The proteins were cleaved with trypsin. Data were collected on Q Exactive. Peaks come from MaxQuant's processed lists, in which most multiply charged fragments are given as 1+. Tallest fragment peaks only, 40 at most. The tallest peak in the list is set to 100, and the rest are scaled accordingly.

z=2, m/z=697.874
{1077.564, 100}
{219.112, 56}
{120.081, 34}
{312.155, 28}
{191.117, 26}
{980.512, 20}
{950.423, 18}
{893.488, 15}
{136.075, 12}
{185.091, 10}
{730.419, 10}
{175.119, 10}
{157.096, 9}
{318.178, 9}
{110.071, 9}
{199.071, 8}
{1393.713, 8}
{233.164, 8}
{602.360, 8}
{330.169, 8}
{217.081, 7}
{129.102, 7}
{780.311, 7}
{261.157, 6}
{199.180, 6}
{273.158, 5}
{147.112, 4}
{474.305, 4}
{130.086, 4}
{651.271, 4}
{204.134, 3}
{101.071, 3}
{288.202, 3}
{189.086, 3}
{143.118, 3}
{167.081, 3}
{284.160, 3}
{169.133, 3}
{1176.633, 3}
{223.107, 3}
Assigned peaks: y1 +R = 175.12, y2 +L = 288.20, y4 +SV = 474.31, y5 +Q = 602.36, y6 +Q = 730.42, y7 +Y = 893.49, y8 +S = 980.51, y9 +P = 1077.56, y10 +V = 1176.63, b2 +FA = 219.11, b3 +V = 318.18, a2 = 191.12, PS-CO internal = 157.10, PS-H2O internal = 167.08, PS internal = 185.09, VPS internal = 284.16, immonium Q = 101.07, immonium F = 120.08, immonium Y = 136.08
Proposed sequence: FAVPSYQQSVLR
Match probability: 99%
Calculated monoisotopic mass: 1393.7354 Da
Bond coverage: 9 of 11
Neutral mass: 1393.733 Da